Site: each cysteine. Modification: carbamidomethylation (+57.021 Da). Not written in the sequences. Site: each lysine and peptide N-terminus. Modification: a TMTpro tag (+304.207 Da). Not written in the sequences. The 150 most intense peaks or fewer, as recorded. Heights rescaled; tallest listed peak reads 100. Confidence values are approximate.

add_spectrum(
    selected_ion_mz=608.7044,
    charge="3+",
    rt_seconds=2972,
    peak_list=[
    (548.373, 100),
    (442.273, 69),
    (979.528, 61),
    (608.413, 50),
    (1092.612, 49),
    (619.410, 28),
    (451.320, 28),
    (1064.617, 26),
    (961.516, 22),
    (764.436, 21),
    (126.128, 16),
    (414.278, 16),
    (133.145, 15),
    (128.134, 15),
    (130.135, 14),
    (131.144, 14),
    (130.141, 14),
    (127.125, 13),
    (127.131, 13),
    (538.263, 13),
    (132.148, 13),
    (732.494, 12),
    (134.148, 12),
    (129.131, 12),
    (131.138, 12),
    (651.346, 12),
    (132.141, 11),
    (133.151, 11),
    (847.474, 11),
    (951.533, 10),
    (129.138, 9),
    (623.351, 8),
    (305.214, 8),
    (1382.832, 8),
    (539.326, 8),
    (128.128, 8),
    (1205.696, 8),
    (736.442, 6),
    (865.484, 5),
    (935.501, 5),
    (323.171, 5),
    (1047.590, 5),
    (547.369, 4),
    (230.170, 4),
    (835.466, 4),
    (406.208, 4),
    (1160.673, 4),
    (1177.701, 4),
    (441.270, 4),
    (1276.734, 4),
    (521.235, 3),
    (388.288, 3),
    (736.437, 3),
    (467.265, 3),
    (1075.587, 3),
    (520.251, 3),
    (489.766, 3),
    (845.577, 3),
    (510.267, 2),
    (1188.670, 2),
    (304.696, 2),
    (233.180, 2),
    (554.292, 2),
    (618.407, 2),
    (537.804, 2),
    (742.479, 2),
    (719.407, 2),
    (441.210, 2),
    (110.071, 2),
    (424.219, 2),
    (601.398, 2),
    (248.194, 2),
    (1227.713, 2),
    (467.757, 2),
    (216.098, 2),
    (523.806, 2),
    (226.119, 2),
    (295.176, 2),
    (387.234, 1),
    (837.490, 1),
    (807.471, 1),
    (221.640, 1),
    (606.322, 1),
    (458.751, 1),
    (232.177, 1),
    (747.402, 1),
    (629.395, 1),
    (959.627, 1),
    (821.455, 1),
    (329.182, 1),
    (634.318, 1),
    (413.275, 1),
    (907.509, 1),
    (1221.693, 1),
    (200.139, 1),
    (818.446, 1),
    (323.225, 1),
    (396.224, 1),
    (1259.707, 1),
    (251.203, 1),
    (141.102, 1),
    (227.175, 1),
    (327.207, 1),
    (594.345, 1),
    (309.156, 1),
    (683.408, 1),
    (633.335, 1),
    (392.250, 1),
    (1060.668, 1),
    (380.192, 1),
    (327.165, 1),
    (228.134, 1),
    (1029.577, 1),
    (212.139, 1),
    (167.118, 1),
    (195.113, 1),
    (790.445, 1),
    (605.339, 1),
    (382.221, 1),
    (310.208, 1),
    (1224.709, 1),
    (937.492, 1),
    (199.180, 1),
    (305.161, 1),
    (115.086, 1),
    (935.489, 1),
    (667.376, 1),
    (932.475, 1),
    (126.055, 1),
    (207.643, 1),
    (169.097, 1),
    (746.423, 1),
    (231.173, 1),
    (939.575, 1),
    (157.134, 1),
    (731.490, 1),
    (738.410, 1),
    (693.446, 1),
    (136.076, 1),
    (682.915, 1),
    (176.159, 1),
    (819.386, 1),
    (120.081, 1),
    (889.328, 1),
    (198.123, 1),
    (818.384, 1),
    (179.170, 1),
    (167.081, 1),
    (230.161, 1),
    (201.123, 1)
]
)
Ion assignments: 451.32 y1, 548.37 y2, 619.41 y3, 310.21 y3 2+, 732.49 y4, 845.58 y5, 959.63 y6, 1060.67 y7, 1382.83 y10, 442.27 b1, 221.64 b1 2+, 539.33 b2, 764.44 b4, 865.48 b5, 979.53 b6, 1092.61 b7, 1205.70 b8, 1276.73 b9, 601.40 y3-H2O, 682.92 y10-H2O 2+, 683.41 y10-NH3 2+, 746.42 b4-H2O, 847.47 b5-H2O, 961.52 b6-H2O, 1075.59 b7-NH3, 537.80 b7-H2O 2+, 1188.67 b8-NH3, 594.35 b8-H2O 2+, 1259.71 b9-NH3, 414.28 a1, 736.44 a4, 837.49 a5, 951.53 a6, 1064.62 a7, 1177.70 a8, 141.10 internal AP-CO, 167.12 internal PP-CO, 169.10 internal AP, 195.11 internal PP, 198.12 internal PQ-CO, 199.18 internal LL-CO, 200.14 internal NL-CO, 216.10 internal TN, 226.12 internal PQ, 227.18 internal LL, 228.13 internal NL, 309.16 internal PQT-H2O, 323.17 internal PPQ, 327.17 internal PQT, 329.18 internal TNL, 424.22 internal PPQT, 441.21 internal PQTN, 538.26 internal PPQTN, 554.29 internal PQTNL, 651.35 internal PPQTNL, 667.38 internal PQTNLL, 110.07 imm(H), 305.21 cleaved tag, 126.13 reporter, 127.13 reporter, 127.13 reporter, 128.13 reporter, 128.13 reporter, 129.13 reporter, 129.14 reporter, 130.14 reporter, 130.14 reporter, 131.14 reporter, 131.14 reporter, 132.14 reporter, 132.15 reporter, 133.15 reporter, 133.15 reporter, 134.15 reporter
ID: HPPQTNLLAPK
Chance of being right: 99%
PTMs: only the fixed ones; Formula: C71[13C]14H140N18[15N]4O21; Precursor error: -0.0 ppm; Share of listed intensity explained: 82%; Backbone bonds with an ion: 9 of 10; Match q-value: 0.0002

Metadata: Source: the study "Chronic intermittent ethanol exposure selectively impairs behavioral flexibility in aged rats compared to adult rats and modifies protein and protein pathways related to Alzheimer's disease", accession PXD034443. The sample is from Rattus norvegicus. Recorded for this sample: material: hippocampus; time: young adult (8 weeks old at start); tmt mix: ethanol gavage and water gavage rats; fraction: 11. The digesting enzyme was trypsin. The instrument used was Q Exactive HF.